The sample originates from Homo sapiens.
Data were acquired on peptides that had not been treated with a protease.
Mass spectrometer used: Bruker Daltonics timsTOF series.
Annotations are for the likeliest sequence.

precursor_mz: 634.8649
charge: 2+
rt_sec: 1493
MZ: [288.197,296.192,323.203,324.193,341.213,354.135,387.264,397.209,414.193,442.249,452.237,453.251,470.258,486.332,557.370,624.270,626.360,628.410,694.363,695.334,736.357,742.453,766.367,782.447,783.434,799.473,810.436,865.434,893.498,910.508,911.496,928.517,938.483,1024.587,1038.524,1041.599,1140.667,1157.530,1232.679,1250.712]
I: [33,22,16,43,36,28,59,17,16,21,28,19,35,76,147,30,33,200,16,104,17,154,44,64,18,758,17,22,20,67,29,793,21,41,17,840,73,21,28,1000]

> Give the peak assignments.
mz,ion
288.197,y2
323.203,b3-H2O
324.193,b3-NH3
341.213,b3
387.264,y3
414.193,int(IEGN)
470.258,b4
486.332,y4
557.370,y5
626.360,prec-NH3²⁺
628.410,y6
695.334,b7-NH3
742.453,y7
766.367,b8-NH3
782.447,y8-NH3
799.473,y8
865.434,b9-NH3
910.508,y9-H2O
911.496,y9-NH3
928.517,y9
1041.599,y10
1140.667,y11

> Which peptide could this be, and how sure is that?
QVIEGNAAVVLR (99%)

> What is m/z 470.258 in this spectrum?
The ion b4 accounts for m/z 470.258: the first 4 residues (QVIE), charge 1+.